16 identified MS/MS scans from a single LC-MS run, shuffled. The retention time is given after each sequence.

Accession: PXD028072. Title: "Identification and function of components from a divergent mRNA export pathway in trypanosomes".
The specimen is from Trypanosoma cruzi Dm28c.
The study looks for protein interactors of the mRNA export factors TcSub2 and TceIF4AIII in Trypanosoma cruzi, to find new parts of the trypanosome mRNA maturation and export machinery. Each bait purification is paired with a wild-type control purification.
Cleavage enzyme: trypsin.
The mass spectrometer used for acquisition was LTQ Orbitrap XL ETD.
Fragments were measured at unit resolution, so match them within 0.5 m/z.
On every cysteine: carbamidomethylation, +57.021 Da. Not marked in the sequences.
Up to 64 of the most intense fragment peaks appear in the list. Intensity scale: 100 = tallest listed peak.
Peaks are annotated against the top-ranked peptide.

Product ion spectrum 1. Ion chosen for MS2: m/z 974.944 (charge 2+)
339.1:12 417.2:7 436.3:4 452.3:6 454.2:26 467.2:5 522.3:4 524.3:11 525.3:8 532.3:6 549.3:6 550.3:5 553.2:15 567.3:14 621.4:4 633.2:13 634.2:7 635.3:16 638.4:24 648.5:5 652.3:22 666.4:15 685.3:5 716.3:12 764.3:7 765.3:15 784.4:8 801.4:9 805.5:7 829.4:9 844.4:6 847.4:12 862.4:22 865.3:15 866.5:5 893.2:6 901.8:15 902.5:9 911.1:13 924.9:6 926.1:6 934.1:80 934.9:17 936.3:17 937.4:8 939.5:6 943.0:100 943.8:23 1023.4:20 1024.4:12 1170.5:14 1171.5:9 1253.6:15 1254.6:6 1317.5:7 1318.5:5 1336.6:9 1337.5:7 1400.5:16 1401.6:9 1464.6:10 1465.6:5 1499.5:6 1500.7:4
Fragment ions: y_3 417.2 | y_4 532.3 | y_5 633.2 | y_6 764.3 | y_7 865.3 | y_8 936.3 | y_9 1023.4 | y_10 1170.5 | y_11 1317.5 | y_12 1464.6 | y_7-H2O 847.4 | b_4-H2O 467.2 | b_12-NH3 1400.5 | y_5 iso1 634.2 | y_8 iso1 937.4 | y_9 iso1 1024.4 | y_10 iso1 1171.5 | y_11 iso1 1318.5 | b_12-NH3 iso1 1401.6 | y_12 iso1 1465.6
Shortlist:
- EKQVM(+15.99)M(+15.99)FSATMTDELR, 99%
RT (min): 44.1

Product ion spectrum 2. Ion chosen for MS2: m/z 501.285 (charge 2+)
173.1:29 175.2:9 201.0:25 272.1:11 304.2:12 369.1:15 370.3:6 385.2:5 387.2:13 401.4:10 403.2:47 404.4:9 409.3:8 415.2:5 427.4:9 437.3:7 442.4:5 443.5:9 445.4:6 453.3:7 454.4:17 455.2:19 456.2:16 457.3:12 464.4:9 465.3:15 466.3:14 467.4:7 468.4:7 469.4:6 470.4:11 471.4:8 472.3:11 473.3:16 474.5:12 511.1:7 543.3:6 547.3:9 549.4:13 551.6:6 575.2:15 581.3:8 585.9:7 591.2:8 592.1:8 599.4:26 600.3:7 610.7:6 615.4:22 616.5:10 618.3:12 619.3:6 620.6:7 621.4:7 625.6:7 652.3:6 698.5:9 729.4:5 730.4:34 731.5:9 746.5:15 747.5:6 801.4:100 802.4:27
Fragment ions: y_1 175.2 | y_2 304.2 | y_3 403.2 | y_5 615.4 | y_6 730.4 | y_7 801.4 | y_7 2+ 401.4 | b_2 201.0 | b_3 272.1 | b_4 387.2 | b_6 599.4 | b_7 698.5 | y_3-H2O 385.2 | b_4-H2O 369.1 | b_6-H2O 581.3 | a_2 173.1 | a_5 472.3 | y_3 iso1 404.4 | b_6 iso1 600.3 | y_5 iso1 616.5 | y_6 iso1 731.5 | y_7 iso1 802.4
Shortlist:
- SLADLVVER, 99%
RT (min): 51.9

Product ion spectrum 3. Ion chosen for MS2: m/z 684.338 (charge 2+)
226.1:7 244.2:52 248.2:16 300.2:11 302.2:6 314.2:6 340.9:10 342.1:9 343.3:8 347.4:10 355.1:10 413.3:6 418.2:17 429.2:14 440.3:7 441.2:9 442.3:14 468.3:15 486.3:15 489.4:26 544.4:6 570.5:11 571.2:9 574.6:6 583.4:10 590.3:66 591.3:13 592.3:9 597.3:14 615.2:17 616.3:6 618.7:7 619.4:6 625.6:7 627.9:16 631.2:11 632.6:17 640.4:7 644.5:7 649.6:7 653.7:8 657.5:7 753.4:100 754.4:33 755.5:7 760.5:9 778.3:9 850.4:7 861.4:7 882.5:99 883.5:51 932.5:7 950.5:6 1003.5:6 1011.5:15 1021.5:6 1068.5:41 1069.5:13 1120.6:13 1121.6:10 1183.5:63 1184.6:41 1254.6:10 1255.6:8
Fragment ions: y_2 248.2 | y_3 347.4 | y_4 418.2 | y_5 489.4 | y_6 590.3 | y_7 753.4 | y_8 882.5 | y_9 1011.5 | y_10 1068.5 | y_11 1183.5 | y_12 1254.6 | y_12 2+ 627.9 | b_3 300.2 | b_5 486.3 | b_6 615.2 | b_7 778.3 | b_9 950.5 | b_10 1021.5 | b_11 1120.6 | y_11-H2O 2+ 583.4 | b_5-H2O 468.3 | b_6-H2O 597.3 | b_8-H2O 861.4 | b_9-H2O 932.5 | b_10-H2O 1003.5 | y_6 iso1 591.3 | b_6 iso1 616.3 | y_7 iso1 754.4 | y_8 iso1 883.5 | y_10 iso1 1069.5 | b_11 iso1 1121.6 | y_11 iso1 1184.6 | y_12 iso1 1255.6
Shortlist:
- LADGEEYTAAVTK, 99%
RT (min): 39.1

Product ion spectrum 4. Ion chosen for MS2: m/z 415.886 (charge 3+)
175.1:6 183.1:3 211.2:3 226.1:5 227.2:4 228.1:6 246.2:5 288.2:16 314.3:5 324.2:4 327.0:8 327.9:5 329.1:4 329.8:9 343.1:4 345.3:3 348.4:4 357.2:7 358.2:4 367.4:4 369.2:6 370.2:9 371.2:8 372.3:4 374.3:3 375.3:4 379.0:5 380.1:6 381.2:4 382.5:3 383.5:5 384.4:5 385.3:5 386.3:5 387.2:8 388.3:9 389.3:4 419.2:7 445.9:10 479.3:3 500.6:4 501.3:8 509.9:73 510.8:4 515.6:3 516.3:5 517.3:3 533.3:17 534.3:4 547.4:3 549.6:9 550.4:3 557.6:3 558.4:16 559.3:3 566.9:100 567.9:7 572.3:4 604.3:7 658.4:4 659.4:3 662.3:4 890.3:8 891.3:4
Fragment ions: y_1 175.1 | y_2 288.2 | y_3 419.2 | y_4 533.3 | y_5 662.3 | y_7 890.3 | y_7 2+ 445.9 | y_8 2+ 509.9 | y_9 2+ 566.9 | b_2 228.1 | b_6 2+ 357.2 | y_6-H2O 2+ 388.3 | y_4 iso1 534.3 | y_7 iso1 891.3
Shortlist:
- LNKPMENMLR, 99%
RT (min): 36.0

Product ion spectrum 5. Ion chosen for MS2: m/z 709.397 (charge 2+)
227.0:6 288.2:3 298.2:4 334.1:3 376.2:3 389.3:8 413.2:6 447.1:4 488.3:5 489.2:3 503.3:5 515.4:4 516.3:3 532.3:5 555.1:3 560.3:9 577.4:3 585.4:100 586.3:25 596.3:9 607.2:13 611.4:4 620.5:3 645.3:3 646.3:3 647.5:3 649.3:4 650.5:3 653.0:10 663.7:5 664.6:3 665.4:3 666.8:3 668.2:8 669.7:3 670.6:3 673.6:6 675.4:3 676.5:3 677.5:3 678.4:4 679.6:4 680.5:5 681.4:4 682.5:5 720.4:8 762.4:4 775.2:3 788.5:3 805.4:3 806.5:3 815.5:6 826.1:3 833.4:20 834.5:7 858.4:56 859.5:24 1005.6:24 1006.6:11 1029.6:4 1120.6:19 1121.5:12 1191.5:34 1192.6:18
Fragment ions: y_2 288.2 | y_3 389.3 | y_4 488.3 | y_5 585.4 | y_7 858.4 | y_8 1005.6 | y_8 2+ 503.3 | y_9 1120.6 | y_10 1191.5 | y_10 2+ 596.3 | y_11 2+ 653.0 | b_3 298.2 | b_4 413.2 | b_5 560.3 | b_6 720.4 | b_7 833.4 | b_9 1029.6 | y_6-H2O 680.5 | b_7-H2O 815.5 | a_5 532.3 | a_7 805.4 | y_5 iso1 586.3 | b_7 iso1 834.5 | y_7 iso1 859.5 | y_8 iso1 1006.6 | y_9 iso1 1121.5 | y_10 iso1 1192.6
Shortlist:
- LLADFCLPVTLR, 99%
RT (min): 67.5

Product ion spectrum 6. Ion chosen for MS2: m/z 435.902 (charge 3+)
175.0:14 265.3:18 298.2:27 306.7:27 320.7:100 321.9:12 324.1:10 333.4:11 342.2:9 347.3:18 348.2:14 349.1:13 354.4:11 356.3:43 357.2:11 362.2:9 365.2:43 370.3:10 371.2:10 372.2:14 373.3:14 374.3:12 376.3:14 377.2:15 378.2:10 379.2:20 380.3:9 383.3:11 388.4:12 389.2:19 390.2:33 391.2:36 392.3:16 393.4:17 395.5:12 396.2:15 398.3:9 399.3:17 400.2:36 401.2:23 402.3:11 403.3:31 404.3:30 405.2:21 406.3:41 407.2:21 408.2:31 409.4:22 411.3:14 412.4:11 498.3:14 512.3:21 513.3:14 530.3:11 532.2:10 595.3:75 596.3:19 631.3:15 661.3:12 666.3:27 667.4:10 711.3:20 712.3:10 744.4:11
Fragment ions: y_1 175.0 | y_3 411.3 | y_4 498.3 | y_5 595.3 | y_5 2+ 298.2 | y_6 666.3 | b_3 365.2 | b_4 512.3 | b_5 2+ 320.7 | b_6 711.3 | b_6 2+ 356.3 | y_5 iso1 596.3 | y_6 iso1 667.4 | b_6 iso1 712.3
Shortlist:
- RAHFQAPSHVR, 99%
RT (min): 23.7

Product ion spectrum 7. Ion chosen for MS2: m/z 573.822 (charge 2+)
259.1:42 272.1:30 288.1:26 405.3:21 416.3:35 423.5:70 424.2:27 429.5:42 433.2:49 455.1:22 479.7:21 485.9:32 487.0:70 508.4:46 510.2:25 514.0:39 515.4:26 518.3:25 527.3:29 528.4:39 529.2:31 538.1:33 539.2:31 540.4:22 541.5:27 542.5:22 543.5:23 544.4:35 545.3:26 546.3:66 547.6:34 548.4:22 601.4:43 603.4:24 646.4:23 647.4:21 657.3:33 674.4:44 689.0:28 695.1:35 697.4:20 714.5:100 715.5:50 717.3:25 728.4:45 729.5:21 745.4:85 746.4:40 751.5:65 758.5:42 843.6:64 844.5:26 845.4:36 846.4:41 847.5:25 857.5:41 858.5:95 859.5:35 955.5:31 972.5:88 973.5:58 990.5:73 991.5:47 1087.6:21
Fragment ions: y_5 544.4 | y_6 601.4 | y_7 714.5 | y_8 843.6 | y_9 990.5 | b_3 433.2 | b_4 546.3 | b_5 603.4 | b_6 674.4 | b_7 745.4 | b_8 858.5 | b_9 972.5 | y_5-NH3 527.3 | y_7-NH3 697.4 | a_3 405.3 | a_4 518.3 | a_6 646.4 | y_7 iso1 715.5 | b_7 iso1 746.4 | y_8 iso1 844.5 | b_8 iso1 859.5 | b_9 iso1 973.5 | y_9 iso1 991.5
Shortlist:
- RFEIGAALNR, 99%
RT (min): 41.4

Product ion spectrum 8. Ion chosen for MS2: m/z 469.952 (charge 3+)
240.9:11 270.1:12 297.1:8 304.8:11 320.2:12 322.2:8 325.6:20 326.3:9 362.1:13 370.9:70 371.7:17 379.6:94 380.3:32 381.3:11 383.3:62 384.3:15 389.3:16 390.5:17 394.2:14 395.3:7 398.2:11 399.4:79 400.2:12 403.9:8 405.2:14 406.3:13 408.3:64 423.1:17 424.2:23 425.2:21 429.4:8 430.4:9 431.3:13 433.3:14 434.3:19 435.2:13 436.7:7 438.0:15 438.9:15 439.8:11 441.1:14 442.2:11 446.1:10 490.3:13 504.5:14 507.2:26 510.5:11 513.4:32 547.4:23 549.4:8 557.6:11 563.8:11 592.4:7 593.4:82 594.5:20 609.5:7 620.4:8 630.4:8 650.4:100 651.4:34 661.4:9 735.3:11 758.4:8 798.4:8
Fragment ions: y_3 389.3 | y_4 490.3 | y_5 547.4 | y_6 661.4 | y_7 758.4 | y_7 2+ 379.6 | y_8 2+ 408.3 | y_10 2+ 513.4 | b_2 270.1 | b_3 383.3 | b_4 2+ 240.9 | b_5 593.4 | b_6 650.4 | b_8 2+ 431.3 | b_10 2+ 510.5 | b_3 iso1 384.3 | b_5 iso1 594.5 | b_6 iso1 651.4
Shortlist:
- RIIPLGPNGTLTR, 99%
RT (min): 44.1

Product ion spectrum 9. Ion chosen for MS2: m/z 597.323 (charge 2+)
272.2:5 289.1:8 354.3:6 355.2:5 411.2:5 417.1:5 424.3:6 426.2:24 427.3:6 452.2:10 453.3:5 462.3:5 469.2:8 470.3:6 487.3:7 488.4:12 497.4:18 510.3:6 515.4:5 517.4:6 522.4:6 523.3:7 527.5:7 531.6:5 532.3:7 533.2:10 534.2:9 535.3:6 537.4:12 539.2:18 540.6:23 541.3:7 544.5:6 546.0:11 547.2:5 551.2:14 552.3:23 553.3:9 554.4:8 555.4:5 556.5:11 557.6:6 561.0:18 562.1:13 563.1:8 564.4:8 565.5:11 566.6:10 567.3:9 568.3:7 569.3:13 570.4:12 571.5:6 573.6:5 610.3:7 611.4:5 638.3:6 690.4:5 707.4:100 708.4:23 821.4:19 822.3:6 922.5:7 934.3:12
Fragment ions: y_2 289.1 | y_3 426.2 | y_4 539.2 | y_5 610.3 | y_6 707.4 | y_7 821.4 | y_8 922.5 | y_9 2+ 497.4 | b_5 487.3 | y_6-NH3 690.4 | b_5-H2O 469.2 | b_7-NH3 638.3 | y_3 iso1 427.3 | y_6 iso1 708.4 | y_7 iso1 822.3
Shortlist:
- LSATNPALHNR, 99%
RT (min): 27.3

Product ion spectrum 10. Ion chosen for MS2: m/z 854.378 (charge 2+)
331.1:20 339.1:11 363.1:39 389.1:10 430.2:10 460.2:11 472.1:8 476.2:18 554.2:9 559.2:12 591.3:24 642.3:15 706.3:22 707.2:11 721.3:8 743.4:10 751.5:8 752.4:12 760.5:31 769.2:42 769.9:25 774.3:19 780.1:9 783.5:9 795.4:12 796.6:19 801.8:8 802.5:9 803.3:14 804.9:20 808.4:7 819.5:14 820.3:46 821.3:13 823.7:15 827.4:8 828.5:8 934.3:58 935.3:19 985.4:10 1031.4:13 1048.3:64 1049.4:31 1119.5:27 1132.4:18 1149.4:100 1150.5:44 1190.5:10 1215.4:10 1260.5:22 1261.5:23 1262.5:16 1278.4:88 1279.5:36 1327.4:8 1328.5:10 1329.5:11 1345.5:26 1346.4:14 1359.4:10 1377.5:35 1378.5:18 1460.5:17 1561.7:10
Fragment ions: y_3 363.1 | y_4 476.2 | y_5 591.3 | y_6 706.3 | y_7 820.3 | y_8 934.3 | y_9 1048.3 | y_10 1149.4 | y_11 1278.4 | y_12 1377.5 | y_13 2+ 769.2 | y_14 2+ 804.9 | b_3 331.1 | b_4 430.2 | b_5 559.2 | b_7 774.3 | b_12 1345.5 | b_13 1460.5 | b_14 1561.7 | y_9-NH3 1031.4 | y_11-NH3 1261.5 | b_6-H2O 642.3 | b_9-NH3 985.4 | b_11-NH3 1215.4 | b_12-H2O 1327.4 | b_12-NH3 1328.5 | y_6 iso1 707.2 | y_7 iso1 821.3 | y_8 iso1 935.3 | y_9 iso1 1049.4 | y_10 iso1 1150.5 | y_11-NH3 iso1 1262.5 | y_11 iso1 1279.5 | b_12 iso1 1346.4 | y_12 iso1 1378.5
Shortlist:
- VACVETNNNDDIDTK, 99%
RT (min): 32.2

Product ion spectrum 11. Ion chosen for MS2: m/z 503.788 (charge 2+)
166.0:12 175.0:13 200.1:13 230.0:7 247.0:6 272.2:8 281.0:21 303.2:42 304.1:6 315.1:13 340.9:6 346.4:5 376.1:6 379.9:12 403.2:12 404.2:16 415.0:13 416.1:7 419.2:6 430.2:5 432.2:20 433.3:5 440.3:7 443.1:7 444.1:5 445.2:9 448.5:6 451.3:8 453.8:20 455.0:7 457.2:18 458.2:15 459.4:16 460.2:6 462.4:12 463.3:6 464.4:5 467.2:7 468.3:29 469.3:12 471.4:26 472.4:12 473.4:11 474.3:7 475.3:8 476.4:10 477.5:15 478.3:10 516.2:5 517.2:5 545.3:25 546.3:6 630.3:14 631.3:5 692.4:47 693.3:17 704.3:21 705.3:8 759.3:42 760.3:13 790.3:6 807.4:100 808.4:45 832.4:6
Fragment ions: y_1 175.0 | y_2 303.2 | y_3 432.2 | y_4 545.3 | y_5 692.4 | y_6 807.4 | y_6 2+ 404.2 | y_7 2+ 468.3 | b_2 200.1 | b_3 315.1 | b_6 704.3 | b_7 832.4 | y_6-NH3 790.3 | b_4-NH3 445.2 | y_3 iso1 433.3 | y_4 iso1 546.3 | y_5 iso1 693.3 | b_6 iso1 705.3 | y_6 iso1 808.4
Shortlist:
- AKDFLEKR, 99%
RT (min): 23.9

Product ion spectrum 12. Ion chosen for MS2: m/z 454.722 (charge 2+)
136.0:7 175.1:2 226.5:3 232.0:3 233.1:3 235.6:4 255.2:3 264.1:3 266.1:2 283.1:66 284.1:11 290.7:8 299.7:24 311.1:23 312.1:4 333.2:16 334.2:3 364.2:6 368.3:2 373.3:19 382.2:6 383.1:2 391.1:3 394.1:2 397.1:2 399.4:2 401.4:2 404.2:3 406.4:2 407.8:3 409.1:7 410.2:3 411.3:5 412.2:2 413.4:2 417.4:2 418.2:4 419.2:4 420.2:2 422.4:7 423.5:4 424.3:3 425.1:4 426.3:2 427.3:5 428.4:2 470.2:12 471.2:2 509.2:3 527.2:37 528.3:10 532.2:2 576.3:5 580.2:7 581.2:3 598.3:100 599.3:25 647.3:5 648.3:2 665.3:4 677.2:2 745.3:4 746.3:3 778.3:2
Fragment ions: y_1 175.1 | y_2 232.0 | y_3 333.2 | y_4 470.2 | y_5 527.2 | y_6 598.3 | y_6 2+ 299.7 | y_7 745.3 | y_7 2+ 373.3 | b_2 311.1 | b_3 382.2 | b_5 576.3 | b_6 677.2 | y_5-H2O 509.2 | y_6-H2O 580.2 | b_3-H2O 364.2 | a_2 283.1 | y_4 iso1 471.2 | y_5 iso1 528.3 | y_6 iso1 599.3
Shortlist:
- YFAGHTGR, 99%
RT (min): 22.5

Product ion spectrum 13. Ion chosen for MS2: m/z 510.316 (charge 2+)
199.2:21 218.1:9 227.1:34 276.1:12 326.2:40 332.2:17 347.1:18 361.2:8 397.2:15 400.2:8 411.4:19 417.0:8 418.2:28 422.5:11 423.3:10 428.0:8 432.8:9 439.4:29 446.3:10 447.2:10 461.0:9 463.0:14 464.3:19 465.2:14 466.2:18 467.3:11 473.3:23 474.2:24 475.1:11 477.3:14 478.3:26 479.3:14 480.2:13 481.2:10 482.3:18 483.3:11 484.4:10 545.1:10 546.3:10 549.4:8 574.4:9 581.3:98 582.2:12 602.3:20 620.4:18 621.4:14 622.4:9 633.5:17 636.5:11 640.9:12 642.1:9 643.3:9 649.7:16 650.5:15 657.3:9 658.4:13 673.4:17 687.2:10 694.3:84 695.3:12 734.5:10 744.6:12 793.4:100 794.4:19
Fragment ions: y_2 276.1 | y_3 347.1 | y_4 418.2 | y_5 581.3 | y_6 694.3 | y_7 793.4 | b_2 227.1 | b_3 326.2 | b_5 602.3 | b_6 673.4 | y_4-H2O 400.2 | a_2 199.2 | y_5 iso1 582.2 | y_6 iso1 695.3 | y_7 iso1 794.4
Shortlist:
- LLVLYAATR, 99%
RT (min): 51.1

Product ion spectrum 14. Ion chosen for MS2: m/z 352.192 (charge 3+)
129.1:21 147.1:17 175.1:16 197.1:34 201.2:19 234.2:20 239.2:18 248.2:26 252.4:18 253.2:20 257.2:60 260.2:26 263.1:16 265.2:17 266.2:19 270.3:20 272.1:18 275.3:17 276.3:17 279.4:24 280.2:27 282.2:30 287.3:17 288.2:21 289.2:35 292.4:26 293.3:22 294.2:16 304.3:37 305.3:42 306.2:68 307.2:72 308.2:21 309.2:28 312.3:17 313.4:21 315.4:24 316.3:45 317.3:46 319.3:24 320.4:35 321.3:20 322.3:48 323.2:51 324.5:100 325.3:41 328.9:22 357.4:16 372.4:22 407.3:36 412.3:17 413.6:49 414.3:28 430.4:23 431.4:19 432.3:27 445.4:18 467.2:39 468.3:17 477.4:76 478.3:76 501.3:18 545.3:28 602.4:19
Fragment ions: y_1 147.1 | y_2 260.2 | y_3 407.3 | y_4 478.3 | y_5 2+ 313.4 | y_7 2+ 413.6 | y_8 2+ 477.4 | b_5 2+ 289.2 | b_6 2+ 324.5
Shortlist:
- TKEAM(+15.99)AFLK, 99%
RT (min): 29.2

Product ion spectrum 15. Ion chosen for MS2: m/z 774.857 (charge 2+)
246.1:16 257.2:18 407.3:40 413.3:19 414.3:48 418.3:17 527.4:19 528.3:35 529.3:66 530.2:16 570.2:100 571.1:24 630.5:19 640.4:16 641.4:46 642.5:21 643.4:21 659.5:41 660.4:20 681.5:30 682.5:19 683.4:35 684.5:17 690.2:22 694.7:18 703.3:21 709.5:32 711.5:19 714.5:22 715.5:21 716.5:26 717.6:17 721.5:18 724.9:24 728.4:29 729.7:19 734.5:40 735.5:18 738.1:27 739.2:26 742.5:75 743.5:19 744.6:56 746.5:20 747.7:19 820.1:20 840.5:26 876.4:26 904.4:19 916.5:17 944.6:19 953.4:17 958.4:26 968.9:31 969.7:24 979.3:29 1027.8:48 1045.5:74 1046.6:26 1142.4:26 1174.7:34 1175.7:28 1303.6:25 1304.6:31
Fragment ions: y_3 407.3 | y_4 570.2 | y_5 683.4 | y_7 958.4 | y_8 1045.5 | y_9 1174.7 | y_10 1303.6 | y_11 2+ 709.5 | b_2 246.1 | b_6 738.1 | b_8 979.3 | b_9 1142.4 | y_4 iso1 571.1 | y_5 iso1 684.5 | y_8 iso1 1046.6 | y_9 iso1 1175.7
Shortlist:
- MNEESM(+15.99)QLYFLK, 99%
RT (min): 52.7

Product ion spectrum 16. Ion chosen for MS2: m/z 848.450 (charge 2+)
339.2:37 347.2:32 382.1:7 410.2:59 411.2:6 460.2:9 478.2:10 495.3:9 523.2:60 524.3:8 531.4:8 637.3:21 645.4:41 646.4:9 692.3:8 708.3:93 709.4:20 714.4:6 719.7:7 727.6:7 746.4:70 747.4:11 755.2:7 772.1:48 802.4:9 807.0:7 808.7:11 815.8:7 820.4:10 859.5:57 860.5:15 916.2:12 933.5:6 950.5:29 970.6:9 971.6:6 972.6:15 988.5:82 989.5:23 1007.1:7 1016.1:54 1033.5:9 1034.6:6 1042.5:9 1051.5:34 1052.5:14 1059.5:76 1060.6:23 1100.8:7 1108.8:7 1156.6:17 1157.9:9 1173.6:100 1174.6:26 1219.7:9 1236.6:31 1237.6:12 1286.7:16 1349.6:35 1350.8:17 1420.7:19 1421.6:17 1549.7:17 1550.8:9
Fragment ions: y_3 347.2 | y_4 460.2 | y_5 531.4 | y_6 645.4 | y_7 746.4 | y_8 859.5 | y_9 988.5 | y_10 1059.5 | y_11 1173.6 | y_12 1286.7 | b_3 339.2 | b_4 410.2 | b_5 523.2 | b_6 637.3 | b_7 708.3 | b_9 950.5 | b_10 1051.5 | b_12 1236.6 | b_13 1349.6 | b_14 1420.7 | b_15 1549.7 | y_9-H2O 970.6 | y_10-NH3 1042.5 | y_11-NH3 1156.6 | b_8-NH3 820.4 | b_9-NH3 933.5 | b_10-H2O 1033.5 | b_12-NH3 1219.7 | a_4 382.1 | a_5 495.3 | b_4 iso1 411.2 | b_5 iso1 524.3 | y_6 iso1 646.4 | b_7 iso1 709.4 | y_7 iso1 747.4 | y_8 iso1 860.5 | y_9-H2O iso1 971.6 | y_9 iso1 989.5 | b_10-H2O iso1 1034.6 | b_10 iso1 1052.5 | y_10 iso1 1060.6 | y_11 iso1 1174.6 | b_12 iso1 1237.6 | b_13 iso1 1350.8 | b_14 iso1 1421.6 | b_15 iso1 1550.8
Shortlist:
- (-17.03)-QLNALNAELTNALAEK, 99%
RT (min): 74.0